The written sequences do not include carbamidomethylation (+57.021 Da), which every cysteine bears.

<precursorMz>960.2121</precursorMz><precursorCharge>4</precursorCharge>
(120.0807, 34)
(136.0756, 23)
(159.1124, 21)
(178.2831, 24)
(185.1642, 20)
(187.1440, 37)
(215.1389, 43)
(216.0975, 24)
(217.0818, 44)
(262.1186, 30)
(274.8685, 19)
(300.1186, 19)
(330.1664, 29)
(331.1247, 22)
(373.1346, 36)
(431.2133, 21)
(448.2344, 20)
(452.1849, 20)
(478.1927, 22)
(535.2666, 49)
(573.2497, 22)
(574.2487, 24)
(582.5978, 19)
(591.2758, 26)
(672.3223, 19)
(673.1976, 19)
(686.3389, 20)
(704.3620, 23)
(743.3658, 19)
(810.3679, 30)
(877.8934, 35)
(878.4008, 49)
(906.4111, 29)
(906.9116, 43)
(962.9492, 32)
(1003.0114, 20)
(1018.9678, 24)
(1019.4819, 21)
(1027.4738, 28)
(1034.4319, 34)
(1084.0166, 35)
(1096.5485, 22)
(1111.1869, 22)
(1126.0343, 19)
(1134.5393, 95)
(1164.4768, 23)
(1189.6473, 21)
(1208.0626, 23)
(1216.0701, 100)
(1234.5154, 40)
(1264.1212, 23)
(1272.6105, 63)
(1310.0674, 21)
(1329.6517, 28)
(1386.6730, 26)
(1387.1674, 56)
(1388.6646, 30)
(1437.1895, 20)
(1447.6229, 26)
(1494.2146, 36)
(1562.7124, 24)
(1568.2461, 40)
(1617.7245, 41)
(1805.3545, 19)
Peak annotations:
448.2344  y4
535.2666  y5 +S
672.3223  y6 +H
743.3658  y7 +A
1034.4319  y9 +CM
1234.5154  y11 +AE
1447.6229  y13 +NV
1617.7245  y15 +GL
877.8934  y16^2+ +H
906.4111  y17^2+ +G
962.9492  y18^2+ +L
1027.4738  y19^2+ +E
1084.0166  y20^2+ +I
1134.5393  y21^2+ +T
1216.0701  y22^2+ +Y
1272.6105  y23^2+ +L
1386.6730  y25^2+ +DL
1437.1895  y26^2+ +T
1494.2146  y27^2+ +N
215.1389  b2 +IT
330.1664  b3 +D
431.2133  b4 +T
1018.9678  y19-NH3^2+
1126.0343  y21-NH3^2+
686.3389  b7-H2O
187.1440  a2
216.0975  NT internal
217.0818  TD internal
262.1186  FN internal
331.1247  NTD internal
478.1927  FNTD internal
120.0807  imm F
136.0756  imm Y
878.4008  y16^2+ 13C
906.9116  y17^2+ 13C
1387.1674  y25^2+ 13C
Interpretation: ITDTSSVFNTDLLYTIELGHGLNVAECMAHSAMAR
Posterior probability: 0.99
Runners-up: none
Formula: C164H261N45O55S3; Theoretical neutral mass: 3836.8172 Da; Precursor mass error: +0.6 ppm; Backbone bonds with an ion: 22 of 34; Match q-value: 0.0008; Source protein: Fumarate reductase flavoprotein subunit (frdA, P00363); Neutral mass: 3836.819 Da; Order not shown by the fragments: I1-T2, S5-F8, D11-L12, G21-L22, N23-V24, A25-E26, C27-M28, A32-R35

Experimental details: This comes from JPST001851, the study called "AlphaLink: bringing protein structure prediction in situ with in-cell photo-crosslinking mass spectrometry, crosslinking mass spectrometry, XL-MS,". The biological material was derived from Escherichia coli. Escherichia coli K12 cells were grown with the photo-reactive amino acid photo-leucine and UV crosslinked in vivo; the membrane fraction was digested and crosslinked peptides enriched by strong cation exchange and size-exclusion chromatography. The crosslinks serve as distance restraints for AlphaLink, a modified AlphaFold2 that integrates experimental contacts into structure prediction. Recorded for this sample: run type: fraction series; strain: K12; material: cells; treatment: photo-leucine labelling and in-cell UV crosslinking; dose: 0.75 mM photo-leucine; time: 22 h growth; medium: M9 minimal medium with 0.2% glucose; extract: membrane fraction, crosslinked peptides enriched by SCX and SEC; fraction: SCX20_SEC6. The sample was digested using trypsin. The instrument was Orbitrap Fusion Lumos.